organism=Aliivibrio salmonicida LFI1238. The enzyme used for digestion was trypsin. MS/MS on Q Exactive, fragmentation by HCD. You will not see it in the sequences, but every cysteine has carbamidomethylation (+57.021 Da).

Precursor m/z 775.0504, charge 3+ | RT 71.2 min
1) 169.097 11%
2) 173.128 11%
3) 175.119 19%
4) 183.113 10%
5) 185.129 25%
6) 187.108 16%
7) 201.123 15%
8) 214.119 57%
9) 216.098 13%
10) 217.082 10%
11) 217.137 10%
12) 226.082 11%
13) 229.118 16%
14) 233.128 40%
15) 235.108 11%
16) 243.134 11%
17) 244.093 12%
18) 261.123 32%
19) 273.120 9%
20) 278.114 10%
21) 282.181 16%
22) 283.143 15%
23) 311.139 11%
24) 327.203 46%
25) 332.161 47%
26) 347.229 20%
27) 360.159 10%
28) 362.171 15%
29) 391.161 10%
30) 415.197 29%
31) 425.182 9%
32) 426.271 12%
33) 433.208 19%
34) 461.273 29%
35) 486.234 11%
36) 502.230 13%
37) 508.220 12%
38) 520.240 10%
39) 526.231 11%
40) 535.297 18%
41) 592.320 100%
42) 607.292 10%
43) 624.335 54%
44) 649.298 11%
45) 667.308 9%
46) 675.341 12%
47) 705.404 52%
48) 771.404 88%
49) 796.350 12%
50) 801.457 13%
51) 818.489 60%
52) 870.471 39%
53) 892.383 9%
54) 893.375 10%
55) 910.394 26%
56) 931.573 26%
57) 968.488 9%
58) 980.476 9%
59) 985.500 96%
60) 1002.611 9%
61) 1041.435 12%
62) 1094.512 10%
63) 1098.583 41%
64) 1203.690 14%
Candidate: IAPYATSFENMLDVFYNTVK
Estimated confidence: confident, 99%
Mods: none
Chemical formula: C108H159N23O32S
Theoretical neutral mass: 2322.1242 Da
Error: +2.2 ppm
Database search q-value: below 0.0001
Protein: glycerophosphodiester phosphodiesterase (glpQ, B6EMY9)
Species: Aliivibrio salmonicida
Measured neutral mass: 2322.129 Da
Interpreted peaks: b2 at 185.129, b3 at 282.181, internal-APY at 332.161, y3 at 347.229, internal-MLD at 360.159, internal-DVF at 362.171, internal-FEN at 391.161, internal-FYN at 425.182, internal-PYAT at 433.208, y4 at 461.273, internal-PYATS at 520.240, internal-FYNT at 526.231, y5 at 624.335, internal-PYATSF at 667.308, y6 at 771.404, y7 at 870.471, b9 at 980.476, y8 at 985.500, b10 at 1094.512, y9 at 1098.583